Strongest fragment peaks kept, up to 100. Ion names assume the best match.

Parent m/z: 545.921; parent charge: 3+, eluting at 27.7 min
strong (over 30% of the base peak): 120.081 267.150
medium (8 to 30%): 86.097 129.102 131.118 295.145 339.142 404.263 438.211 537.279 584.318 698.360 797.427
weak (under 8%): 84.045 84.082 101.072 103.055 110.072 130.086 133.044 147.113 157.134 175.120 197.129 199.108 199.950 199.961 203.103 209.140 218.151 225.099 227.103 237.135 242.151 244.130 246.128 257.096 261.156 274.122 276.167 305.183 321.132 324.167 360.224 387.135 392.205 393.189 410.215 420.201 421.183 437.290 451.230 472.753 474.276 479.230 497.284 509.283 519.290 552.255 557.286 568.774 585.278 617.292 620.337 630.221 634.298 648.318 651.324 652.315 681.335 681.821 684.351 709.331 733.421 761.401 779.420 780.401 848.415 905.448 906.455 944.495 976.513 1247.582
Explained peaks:
147.113 → y1 +K
404.263 → y3 +TR
519.290 → y4 +D
620.337 → y5 +T
733.421 → y6 +L
976.513 → y9 +GGE
568.774 → y10^2 +C(+57.02)
681.821 → y12^2 +PE
274.122 → b2 +IC(+57.02)
129.102 → y1-H2O
130.086 → y1-NH3
1247.582 → y11-H2O
246.128 → a2
84.045 → imm. E-H2O
84.082 → imm. K-NH3
86.097 → imm. L/I
133.044 → imm. C(cam)
Proposed sequence: IC(+57.02)PEC(+57.02)GGELTDTRK
Confidence: 90%
Other possibilities: n/a
Theoretical neutral mass: 1634.7392 Da
Share of listed intensity explained: 19%
Bond coverage: 8 of 13
Neutral mass: 1634.741 Da
Residues whose order the peaks leave open: I1-C2, P3-E4, G6-E8, T12-R13
Probably mixed in: FFVNSHVNK (2+, m/z 546.29): y2 261.156, b2 295.145, y3 360.224, y4 497.284, y5 584.318, y6 698.360, y7 797.427, y8 944.495

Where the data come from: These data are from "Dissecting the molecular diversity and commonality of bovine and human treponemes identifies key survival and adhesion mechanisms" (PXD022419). Recorded for this sample: organism: Treponema phagedenis; material: cell pellet. The proteins underwent trypsin digestion. Which instrument? Q Exactive.